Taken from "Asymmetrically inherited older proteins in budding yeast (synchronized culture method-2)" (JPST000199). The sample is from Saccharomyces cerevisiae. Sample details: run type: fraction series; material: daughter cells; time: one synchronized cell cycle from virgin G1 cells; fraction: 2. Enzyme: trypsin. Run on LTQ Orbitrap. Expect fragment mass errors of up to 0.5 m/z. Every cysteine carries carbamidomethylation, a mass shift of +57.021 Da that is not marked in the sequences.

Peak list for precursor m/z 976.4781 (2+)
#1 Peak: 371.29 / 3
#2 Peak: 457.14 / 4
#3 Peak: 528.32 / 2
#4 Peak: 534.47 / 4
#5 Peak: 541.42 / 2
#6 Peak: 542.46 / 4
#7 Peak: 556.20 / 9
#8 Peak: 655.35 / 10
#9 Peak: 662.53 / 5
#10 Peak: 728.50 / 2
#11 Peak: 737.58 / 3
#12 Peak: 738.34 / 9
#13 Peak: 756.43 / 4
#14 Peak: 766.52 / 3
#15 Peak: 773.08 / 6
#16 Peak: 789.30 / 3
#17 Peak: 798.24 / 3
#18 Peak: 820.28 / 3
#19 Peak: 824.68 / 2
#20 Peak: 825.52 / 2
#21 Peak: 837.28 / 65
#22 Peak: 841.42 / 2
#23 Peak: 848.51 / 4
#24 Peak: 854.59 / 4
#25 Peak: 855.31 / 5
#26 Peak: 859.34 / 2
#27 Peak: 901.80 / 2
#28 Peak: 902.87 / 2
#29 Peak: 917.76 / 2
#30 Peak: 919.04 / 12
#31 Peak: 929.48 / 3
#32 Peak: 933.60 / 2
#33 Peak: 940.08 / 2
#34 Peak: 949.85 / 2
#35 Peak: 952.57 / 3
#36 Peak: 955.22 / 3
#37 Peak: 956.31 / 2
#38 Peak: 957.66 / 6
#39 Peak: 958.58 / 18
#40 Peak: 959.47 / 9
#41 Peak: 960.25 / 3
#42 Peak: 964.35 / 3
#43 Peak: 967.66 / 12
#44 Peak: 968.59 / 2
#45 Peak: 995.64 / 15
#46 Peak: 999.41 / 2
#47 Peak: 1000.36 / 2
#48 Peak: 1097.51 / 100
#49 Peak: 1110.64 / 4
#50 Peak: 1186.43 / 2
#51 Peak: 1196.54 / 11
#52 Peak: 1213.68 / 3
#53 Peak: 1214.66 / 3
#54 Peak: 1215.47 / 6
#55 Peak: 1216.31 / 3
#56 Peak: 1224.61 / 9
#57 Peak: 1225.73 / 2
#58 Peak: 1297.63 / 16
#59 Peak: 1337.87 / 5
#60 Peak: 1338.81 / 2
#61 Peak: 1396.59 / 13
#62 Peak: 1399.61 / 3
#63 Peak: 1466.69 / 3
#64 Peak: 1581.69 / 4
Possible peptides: {"DELQELNDFGEKYPVR": "fairly confident"}
Mods: none
Formula: C86H130N22O30
Calculated mass: 1950.9323 Da
Explained intensity: 24%
Neutral mass: 1950.942 Da
Residues the ladder does not order: G10-E11, P14-R16
Interpreted peaks:
y3	371.29
y4	534.47
y9++	556.20
y5	662.53
b6	728.50
y13++	798.24
b7-NH3	825.52
y7	848.51
y14++	854.59
y15++	919.04
a8	929.48
b8	957.66
p-H2O++	967.66
y8	995.64
y9	1110.64
y10	1224.61
y10 M+1	1225.73
y11	1337.87
y11 M+1	1338.81
y12	1466.69
b13	1581.69